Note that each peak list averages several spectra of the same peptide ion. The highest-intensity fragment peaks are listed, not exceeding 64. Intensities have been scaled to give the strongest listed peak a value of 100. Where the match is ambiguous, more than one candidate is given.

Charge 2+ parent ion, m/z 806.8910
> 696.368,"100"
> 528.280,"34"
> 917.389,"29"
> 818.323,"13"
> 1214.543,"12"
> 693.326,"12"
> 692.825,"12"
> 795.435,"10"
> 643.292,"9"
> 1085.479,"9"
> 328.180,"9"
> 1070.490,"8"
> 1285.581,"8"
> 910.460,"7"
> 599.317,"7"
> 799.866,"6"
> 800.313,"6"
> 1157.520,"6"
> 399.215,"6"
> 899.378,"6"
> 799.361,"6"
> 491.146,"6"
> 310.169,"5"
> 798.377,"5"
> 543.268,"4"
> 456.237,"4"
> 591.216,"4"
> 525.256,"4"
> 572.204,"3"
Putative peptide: EVVAGSC(cam)DVPAPQQR (prob. 99%)
Mods: carbamidomethylation on C7
Explained intensity: 91%
Cleavages seen: 10 of 14
Residues whose order the peaks leave open: E1-V2, P12-R15
Interpreted peaks: b3-H2O+ = 310.17, b3+ = 328.18, b4+ = 399.22, b5+ = 456.24, b6-H2O+ = 525.26, y4+ = 528.28, b6+ = 543.27, y5+ = 599.32, y12++ = 643.29, y13++ = 692.83, y13++ isotope = 693.33, y6+ = 696.37, y7+ = 795.44, b8-H2O+ = 800.31, b8+ = 818.32, b9-H2O+ = 899.38, y8+ = 910.46, b9+ = 917.39, y9+ = 1070.49, b11+ = 1085.48, y10+ = 1157.52, y11+ = 1214.54, y12+ = 1285.58

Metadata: Sample origin: Zea mays. The peptide ions were fragmented by CID.